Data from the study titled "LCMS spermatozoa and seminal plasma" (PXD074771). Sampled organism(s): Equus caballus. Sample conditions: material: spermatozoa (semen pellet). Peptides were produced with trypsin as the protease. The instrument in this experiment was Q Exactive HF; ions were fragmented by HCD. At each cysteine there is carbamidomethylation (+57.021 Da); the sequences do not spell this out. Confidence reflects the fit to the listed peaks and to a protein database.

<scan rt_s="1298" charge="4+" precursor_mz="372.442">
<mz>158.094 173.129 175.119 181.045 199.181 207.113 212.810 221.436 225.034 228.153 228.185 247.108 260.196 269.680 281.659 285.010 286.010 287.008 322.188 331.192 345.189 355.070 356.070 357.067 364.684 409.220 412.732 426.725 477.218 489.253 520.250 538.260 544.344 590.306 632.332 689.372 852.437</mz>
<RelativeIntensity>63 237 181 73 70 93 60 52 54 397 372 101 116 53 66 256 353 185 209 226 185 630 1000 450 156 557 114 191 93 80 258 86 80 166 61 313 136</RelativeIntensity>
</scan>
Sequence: TTHHLVYPESFR, probability 99%
Mods: none
Elemental formula: C68H99N19O19
Calculated monoisotopic mass: 1485.7365 Da
Intensity explained: 32%
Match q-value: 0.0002
Species: Equus caballus
Order taken from the database: T1-H4
Peak assignments: 158.094 is y1-NH3 | 175.119 is y1 | 322.188 is y2 | 345.189 is b6++ | 409.220 is y3 | 426.725 is b7++ | 477.218 is b4 | 489.253 is int THHL | 520.250 is y4-H2O | 538.260 is y4 | 590.306 is b5 | 689.372 is b6 | 852.437 is b7